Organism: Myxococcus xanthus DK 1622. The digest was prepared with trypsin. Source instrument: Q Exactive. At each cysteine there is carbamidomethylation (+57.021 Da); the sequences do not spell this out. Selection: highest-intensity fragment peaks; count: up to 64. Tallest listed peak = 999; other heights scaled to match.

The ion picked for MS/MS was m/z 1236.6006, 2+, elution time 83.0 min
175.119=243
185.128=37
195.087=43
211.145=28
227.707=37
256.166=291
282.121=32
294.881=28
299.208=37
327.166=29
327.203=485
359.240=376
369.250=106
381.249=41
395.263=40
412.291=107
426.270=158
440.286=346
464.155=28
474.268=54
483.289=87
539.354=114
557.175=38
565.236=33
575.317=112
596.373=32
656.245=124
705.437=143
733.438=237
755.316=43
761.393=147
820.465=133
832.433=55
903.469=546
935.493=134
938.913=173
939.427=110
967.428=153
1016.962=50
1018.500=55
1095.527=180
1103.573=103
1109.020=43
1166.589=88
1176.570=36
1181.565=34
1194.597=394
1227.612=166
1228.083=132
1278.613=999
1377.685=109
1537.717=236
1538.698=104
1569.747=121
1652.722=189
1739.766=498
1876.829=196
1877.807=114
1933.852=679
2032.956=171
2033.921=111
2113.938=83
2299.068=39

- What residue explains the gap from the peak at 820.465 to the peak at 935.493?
  Observed 115.028, residue mass 115.027, matched to aspartate (D).

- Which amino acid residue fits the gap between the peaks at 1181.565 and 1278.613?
  For a gap of 97.048, the match is proline (P), with residue mass 97.053.

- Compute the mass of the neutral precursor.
  2471.187 Da. Working: subtract the proton mass 1.00728 from the m/z, then multiply by 2.

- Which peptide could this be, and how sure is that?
  AALALVGHSDCVPYDAAWTDALR
Confidence: very strong

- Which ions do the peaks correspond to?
  y1 175.12 | int(AL) 185.13 | int(GH) 195.09 | b3 256.17 | int(GHS) 282.12 | a4 299.21 | b4 327.20 | y3 359.24 | int(ALAL) 369.25 | a5 412.29 | b5 440.29 | y4 474.27 | b6 539.35 | y5 575.32 | b7 596.37 | a8 705.44 | b8 733.44 | y6 761.39 | b9 820.47 | y7 832.43 | y8 903.47 | b10 935.49 | y16++ 938.91 | y17++ 967.43 | y18++ 1016.96 | y9 1018.50 | b11 1095.53 | y20++ 1109.02 | b12-H2O 1176.57 | y10 1181.57 | b12 1194.60 | p-H2O++ 1227.61 | p-NH3++ 1228.08 | y11 1278.61 | y12 1377.69 | y13 1537.72 | b15 1569.75 | y14 1652.72 | y15 1739.77 | y16 1876.83 | y17 1933.85 | b20 2113.94

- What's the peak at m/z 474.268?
  mz=474.268; ion=y4; description=the last 4 residues (DALR), charge 1+